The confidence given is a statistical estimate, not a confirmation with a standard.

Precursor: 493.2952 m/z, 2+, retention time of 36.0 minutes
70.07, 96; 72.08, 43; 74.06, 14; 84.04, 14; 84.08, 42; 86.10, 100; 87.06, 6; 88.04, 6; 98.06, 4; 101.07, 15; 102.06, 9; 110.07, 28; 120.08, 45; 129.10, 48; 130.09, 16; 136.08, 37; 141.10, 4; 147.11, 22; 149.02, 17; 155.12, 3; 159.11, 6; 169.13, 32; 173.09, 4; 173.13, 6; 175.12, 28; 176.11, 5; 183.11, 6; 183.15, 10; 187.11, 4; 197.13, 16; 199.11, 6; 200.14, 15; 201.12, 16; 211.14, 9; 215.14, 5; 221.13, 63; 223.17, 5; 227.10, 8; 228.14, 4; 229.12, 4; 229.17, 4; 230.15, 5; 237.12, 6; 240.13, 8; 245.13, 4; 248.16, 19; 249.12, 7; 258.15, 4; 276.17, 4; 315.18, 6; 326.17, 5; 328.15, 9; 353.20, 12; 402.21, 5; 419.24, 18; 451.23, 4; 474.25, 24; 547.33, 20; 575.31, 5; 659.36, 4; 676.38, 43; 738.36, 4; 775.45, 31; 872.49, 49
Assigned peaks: 70.07 [immonium P]; 72.08 [immonium V]; 84.04 [immonium E-H2O]; 84.08 [immonium K-NH3]; 86.10 [immonium L/I]; 102.06 [immonium E]; 120.08 [immonium F]; 169.13 [int. PV-CO]; 175.12 [y1]; 183.15 [a2]; 197.13 [int. PV]; 201.12 [int. VE-CO]; 211.14 [b2]; 229.12 [int. VE]; 230.15 [int. EK-CO]; 240.13 [int. EK-H2O]; 245.13 [int. PF]; 258.15 [int. EK]; 326.17 [int. PVE]; 402.21 [y3-NH3]; 419.24 [y3]; 547.33 [y4]; 676.38 [y5]; 775.45 [y6]; 872.49 [y7]
ID: LPVEKPFR, 99%
PTMs: none | Formula: C47H76N12O11 | Monoisotopic mass: 984.5757 Da | Error: +0.2 ppm | Explained intensity: 59% | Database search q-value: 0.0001 | Source protein: Putative eukaryotic translation initiation factor 4b/4h (G4VM15) | Residues: 70-77 | Taxon: Schistosoma mansoni

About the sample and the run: Species: Schistosoma mansoni. Experimental condition: material: male head; time: adult, 45 days after mouse infection; sex: male. Proteins were cut into peptides with trypsin.